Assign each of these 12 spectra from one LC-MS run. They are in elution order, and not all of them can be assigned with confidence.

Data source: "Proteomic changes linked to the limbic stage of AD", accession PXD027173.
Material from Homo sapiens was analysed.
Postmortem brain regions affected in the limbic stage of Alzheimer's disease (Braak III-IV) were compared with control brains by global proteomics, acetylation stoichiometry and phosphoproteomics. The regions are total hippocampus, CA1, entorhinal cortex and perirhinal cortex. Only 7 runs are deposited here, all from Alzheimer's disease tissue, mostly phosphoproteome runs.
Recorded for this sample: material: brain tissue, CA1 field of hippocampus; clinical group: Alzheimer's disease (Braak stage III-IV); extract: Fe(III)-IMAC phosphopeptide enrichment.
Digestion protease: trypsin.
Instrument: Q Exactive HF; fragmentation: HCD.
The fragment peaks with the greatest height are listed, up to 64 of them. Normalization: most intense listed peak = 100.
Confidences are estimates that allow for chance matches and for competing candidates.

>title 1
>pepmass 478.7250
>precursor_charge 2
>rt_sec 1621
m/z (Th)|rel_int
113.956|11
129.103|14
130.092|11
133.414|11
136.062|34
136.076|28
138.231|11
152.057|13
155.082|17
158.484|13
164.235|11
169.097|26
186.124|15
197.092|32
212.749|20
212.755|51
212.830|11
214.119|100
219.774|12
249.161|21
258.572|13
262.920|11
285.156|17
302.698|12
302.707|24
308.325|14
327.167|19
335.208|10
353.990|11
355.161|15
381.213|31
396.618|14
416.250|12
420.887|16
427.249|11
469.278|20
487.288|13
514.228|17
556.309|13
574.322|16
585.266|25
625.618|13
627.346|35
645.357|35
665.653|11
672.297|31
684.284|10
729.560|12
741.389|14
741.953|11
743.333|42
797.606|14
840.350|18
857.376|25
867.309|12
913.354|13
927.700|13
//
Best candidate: VNASASS[+79.9663]LK
Match confidence: tentative, 60%
Other candidates: VNASAS[+79.9663]SLK, tentative, 40%
Too few site-determining ions to place the modification firmly.
Precursor neutral mass: 955.435 Da
Peak labels (best match): b2 214.119, y7 743.333, y7-H3PO4 645.357, b2-NH3 197.092, y6 672.297, y8 857.376, y5 585.266, y8-NH3 840.350, b3 285.156, y4 514.228, y6-H3PO4 574.322, b4-NH3 355.161, a2 186.124, y1-H2O 129.103, y5-H3PO4 487.288, y4-H3PO4 416.250

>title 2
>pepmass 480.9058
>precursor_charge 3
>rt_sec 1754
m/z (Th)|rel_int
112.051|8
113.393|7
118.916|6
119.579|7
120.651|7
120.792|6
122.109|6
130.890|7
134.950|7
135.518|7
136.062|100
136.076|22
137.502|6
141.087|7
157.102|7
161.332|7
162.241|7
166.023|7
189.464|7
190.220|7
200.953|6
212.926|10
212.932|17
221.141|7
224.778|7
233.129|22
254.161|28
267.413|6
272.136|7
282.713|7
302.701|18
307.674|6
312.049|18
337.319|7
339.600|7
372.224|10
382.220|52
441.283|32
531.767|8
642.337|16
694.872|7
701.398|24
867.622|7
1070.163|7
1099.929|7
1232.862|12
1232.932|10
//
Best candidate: RPQPYPYPS[+79.9663]KK
Match confidence: fairly confident, 85%
Other candidates: something unlisted, doubtful, 15%
Share of listed intensity explained: 30%; Precursor neutral mass: 1439.696 Da
Peak labels: b3 382.220, y4-H3PO4 441.283, b2 254.161, y6-H3PO4 701.398, immonium Y 136.076, b5 642.337, y4-H3PO4++ 221.141

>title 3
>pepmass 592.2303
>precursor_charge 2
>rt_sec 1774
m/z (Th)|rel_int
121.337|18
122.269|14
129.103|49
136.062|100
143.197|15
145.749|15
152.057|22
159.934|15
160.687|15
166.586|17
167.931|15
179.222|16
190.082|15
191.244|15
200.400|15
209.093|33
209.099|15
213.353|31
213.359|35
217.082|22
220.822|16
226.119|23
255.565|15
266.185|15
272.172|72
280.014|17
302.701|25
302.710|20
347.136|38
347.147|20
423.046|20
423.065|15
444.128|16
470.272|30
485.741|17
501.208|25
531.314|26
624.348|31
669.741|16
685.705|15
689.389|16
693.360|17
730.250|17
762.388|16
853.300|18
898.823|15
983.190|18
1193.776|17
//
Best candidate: QPS[+79.9663]S[+79.9663]PGPTPR
Match confidence: confident, 99%
Other candidates: none close
Share of listed intensity explained: 19%; Precursor neutral mass: 1182.446 Da
Peak labels: y2 272.172, b2-NH3 209.093, y6 624.348, y4 470.272, b2 226.119, y7-H3PO4 693.360

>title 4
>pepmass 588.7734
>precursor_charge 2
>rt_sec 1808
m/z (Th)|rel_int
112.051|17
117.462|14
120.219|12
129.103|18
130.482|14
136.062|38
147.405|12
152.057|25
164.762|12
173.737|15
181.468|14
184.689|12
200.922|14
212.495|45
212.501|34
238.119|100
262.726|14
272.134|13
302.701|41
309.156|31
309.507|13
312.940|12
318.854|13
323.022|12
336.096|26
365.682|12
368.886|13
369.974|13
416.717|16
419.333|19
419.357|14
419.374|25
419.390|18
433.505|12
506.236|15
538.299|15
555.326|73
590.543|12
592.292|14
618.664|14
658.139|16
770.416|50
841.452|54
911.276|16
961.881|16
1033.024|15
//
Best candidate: S[+79.9663]PAASQPPVSR
Match confidence: fairly confident, 90%
Other candidates: none close
Share of listed intensity explained: 34%; Precursor neutral mass: 1175.532 Da
Peak labels: b3-H3PO4 238.119, y5 555.326, y8 841.452, y7 770.416, b4-H3PO4 309.156, b3 336.096, y5-NH3 538.299

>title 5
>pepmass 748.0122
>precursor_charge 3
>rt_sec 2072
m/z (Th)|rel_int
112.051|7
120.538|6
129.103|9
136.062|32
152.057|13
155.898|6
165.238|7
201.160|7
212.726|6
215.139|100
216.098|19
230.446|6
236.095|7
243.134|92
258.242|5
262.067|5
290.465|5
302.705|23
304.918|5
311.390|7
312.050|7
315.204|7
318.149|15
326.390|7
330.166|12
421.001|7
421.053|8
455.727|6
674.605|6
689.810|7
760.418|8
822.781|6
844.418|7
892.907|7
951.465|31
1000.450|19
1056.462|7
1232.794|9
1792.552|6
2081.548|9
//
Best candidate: IESQTQEEVRDS[+79.9663]KENIEK
Match confidence: tentative, 40%
Other candidates: IESQT[+79.9663]QEEVRDSKENIEK, doubtful, 20%; something unlisted, tentative, 40%
Too few site-determining ions to place the modification firmly.
Precursor neutral mass: 2241.015 Da
Peak labels (best match): a2 215.139, b2 243.134, y16-H3PO4++ 951.465, y16++ 1000.450, int SQ 216.098, b3 330.166, y1-H2O 129.103, y6 760.418, y14++ 892.907, y17-NH3++ 1056.462

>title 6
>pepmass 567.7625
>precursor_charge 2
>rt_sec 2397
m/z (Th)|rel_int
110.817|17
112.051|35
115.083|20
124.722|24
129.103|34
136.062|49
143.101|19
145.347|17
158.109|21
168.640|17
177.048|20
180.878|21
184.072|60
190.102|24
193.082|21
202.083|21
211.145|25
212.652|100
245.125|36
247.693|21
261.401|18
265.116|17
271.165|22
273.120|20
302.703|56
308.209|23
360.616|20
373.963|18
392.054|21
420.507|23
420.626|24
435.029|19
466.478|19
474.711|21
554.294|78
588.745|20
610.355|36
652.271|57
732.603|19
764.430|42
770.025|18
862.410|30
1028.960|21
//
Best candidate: GSGAPLPPSGS[+79.9663]K
Match confidence: leaning, 65%
Other candidates: GSGAPLPPS[+79.9663]GSK, doubtful, 25%
Too few site-determining ions to place the modification firmly.
Precursor neutral mass: 1133.510 Da
Peak labels (best match): y6-H3PO4 554.294, b3-H2O 184.072, y6 652.271, y8-H3PO4 764.430, a4 245.125, y1-H2O 129.103, y8 862.410, b3 202.083, b4 273.120

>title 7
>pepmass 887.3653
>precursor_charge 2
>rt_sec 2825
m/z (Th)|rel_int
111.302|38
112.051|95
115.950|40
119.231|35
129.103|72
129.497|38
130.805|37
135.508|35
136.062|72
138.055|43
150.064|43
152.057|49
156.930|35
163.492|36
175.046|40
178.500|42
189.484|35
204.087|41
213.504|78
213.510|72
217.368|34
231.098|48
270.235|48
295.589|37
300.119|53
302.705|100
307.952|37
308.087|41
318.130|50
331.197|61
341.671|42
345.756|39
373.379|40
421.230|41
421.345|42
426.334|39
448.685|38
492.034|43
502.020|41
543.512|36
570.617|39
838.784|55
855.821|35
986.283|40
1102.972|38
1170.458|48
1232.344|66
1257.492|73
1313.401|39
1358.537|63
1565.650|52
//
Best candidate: TESVTSGPM[+15.9949]SPEGS[+79.9663]PSK
Match confidence: doubtful, 20%
Other candidates: TESVT[+79.9663]SGPM[+15.9949]SPEGSPSK, doubtful, 15%; TESVTSGPM[+15.9949]S[+79.9663]PEGSPSK, doubtful, 15%; TESVTS[+79.9663]GPM[+15.9949]SPEGSPSK, doubtful, 10%; something unlisted, tentative, 40%
Too few site-determining ions to place the modification firmly.
Precursor neutral mass: 1772.716 Da
Peak labels (best match): y1-H2O 129.103, y3 331.197, b3-H2O 300.119, b3 318.130, b2 231.098

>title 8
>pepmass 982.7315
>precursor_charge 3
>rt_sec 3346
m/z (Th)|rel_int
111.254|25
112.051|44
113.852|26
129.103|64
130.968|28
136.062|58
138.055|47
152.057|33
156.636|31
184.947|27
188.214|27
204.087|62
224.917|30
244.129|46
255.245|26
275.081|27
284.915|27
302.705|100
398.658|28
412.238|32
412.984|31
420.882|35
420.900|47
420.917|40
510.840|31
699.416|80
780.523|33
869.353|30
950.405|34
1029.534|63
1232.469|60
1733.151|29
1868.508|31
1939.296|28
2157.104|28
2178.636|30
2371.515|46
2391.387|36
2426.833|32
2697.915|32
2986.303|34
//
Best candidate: KDEETEESEYDS[+79.9663]EHENSEPVTNIR
Match confidence: doubtful, 25%
Other candidates: KDEETEESEY[+79.9663]DSEHENSEPVTNIR, doubtful, 15%; KDEETEES[+79.9663]EYDSEHENSEPVTNIR, doubtful, 10%; KDEET[+79.9663]EESEYDSEHENSEPVTNIR, doubtful, 5%; something unlisted, tentative, 45%
Too few site-determining ions to place the modification firmly.
Precursor neutral mass: 2945.173 Da
Peak labels (best match): y6 699.416, y9 1029.534, b2 244.129, b20-NH3 2426.833

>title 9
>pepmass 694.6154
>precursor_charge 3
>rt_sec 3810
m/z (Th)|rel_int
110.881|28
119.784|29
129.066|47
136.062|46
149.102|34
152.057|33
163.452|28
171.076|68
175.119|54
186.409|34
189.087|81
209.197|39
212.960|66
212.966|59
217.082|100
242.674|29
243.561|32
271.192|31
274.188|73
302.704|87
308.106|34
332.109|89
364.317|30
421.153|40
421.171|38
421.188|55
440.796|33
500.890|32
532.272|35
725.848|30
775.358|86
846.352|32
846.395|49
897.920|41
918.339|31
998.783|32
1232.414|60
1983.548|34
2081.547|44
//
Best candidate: TDDVS[+79.9663]EKTS[+79.9663]LADQEEVR
Match confidence: tentative, 45%
Other candidates: TDDVS[+79.9663]EKT[+79.9663]SLADQEEVR, doubtful, 30%; TDDVSEKT[+79.9663]S[+79.9663]LADQEEVR, doubtful, 15%
Too few site-determining ions to place the modification firmly.
Precursor neutral mass: 2080.824 Da
Peak labels (best match): b2 217.082, b3 332.109, y6 775.358, a2 189.087, y2 274.188, y1 175.119, y7 846.395, y4 532.272

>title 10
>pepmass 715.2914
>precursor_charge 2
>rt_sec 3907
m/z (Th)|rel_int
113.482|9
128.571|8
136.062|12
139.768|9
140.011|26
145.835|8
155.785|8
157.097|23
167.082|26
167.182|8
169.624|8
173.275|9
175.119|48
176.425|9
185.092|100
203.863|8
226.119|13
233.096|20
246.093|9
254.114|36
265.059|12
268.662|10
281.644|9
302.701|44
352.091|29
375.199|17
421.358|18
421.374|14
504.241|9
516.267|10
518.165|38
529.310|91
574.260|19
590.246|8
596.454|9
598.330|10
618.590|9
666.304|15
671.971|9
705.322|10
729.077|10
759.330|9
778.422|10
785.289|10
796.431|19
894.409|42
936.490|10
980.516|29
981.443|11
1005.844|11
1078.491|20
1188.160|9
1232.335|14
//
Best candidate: SPS[+79.9663]PSPTS[+79.9663]PGSLR
Match confidence: fairly confident, 85%
Other candidates: S[+79.9663]PSPSPTS[+79.9663]PGSLR, doubtful, 10%
Too few site-determining ions to place the modification firmly.
Share of listed intensity explained: 57%; Precursor neutral mass: 1428.568 Da
Peak labels (best match): b2 185.092, y5 529.310, y1 175.119, y8 894.409, b5-H2O 518.165, b3-H3PO4 254.114, b3 352.091, y10-H3PO4 980.516, b2-H2O 167.082, a2 157.097, y10 1078.491, y8-H3PO4 796.431, y11-H3PO4++ 574.260, precursor-H3PO4++ 666.304, int PS[+79.9663] 265.059, y9 981.443, y6-H3PO4 598.330

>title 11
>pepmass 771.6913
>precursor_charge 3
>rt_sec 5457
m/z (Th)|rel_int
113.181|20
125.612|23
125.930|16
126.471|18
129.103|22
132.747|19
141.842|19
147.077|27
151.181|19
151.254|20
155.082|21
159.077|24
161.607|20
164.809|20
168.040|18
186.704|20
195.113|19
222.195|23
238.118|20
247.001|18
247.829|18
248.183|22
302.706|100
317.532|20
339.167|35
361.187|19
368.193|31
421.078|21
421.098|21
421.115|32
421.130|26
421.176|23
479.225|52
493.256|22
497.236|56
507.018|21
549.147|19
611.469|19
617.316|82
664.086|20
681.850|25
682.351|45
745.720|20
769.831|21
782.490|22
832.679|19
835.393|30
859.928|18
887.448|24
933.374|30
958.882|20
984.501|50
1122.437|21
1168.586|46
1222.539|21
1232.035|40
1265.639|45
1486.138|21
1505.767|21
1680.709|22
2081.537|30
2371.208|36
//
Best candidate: ASPTGT[+79.9663]PGTTPPPSPGGGVGGAAWR
Match confidence: tentative, 55%
Other candidates: AS[+79.9663]PTGTPGTTPPPSPGGGVGGAAWR, doubtful, 15%; ASPT[+79.9663]GTPGTTPPPSPGGGVGGAAWR, doubtful, 15%; something unlisted, doubtful, 15%
Too few site-determining ions to place the modification firmly.
Precursor neutral mass: 2312.052 Da
Peak labels (best match): y6 617.316, b6-H3PO4 497.236, y11 984.501, y13 1168.586, y14 1265.639, b4-H2O 339.167, int PGGGV 368.193, b10-H2O 933.374, y15++ 681.850, y10 887.448, b2 159.077, b3-H2O 238.118, y19++ 859.928

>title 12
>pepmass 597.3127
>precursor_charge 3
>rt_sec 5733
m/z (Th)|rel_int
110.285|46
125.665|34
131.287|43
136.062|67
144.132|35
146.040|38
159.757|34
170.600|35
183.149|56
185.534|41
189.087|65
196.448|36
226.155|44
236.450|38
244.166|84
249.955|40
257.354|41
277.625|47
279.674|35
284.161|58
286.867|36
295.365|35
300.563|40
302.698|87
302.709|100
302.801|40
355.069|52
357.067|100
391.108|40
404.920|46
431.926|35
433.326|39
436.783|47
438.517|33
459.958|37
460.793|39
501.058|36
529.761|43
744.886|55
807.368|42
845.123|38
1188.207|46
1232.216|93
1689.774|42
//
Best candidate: TSLPPIS[+79.9663]PGRYSPIPK
Match confidence: doubtful, 30%
Other candidates: TSLPPISPGRYS[+79.9663]PIPK, doubtful, 15%; TSLPPISPGRY[+79.9663]SPIPK, doubtful, 15%; something unlisted, tentative, 40%
Too few site-determining ions to place the modification firmly.
Precursor neutral mass: 1788.916 Da
Peak labels (best match): y2 244.166, b2 189.087, b3-H2O 284.161, y13++ 744.886, y2-H2O 226.155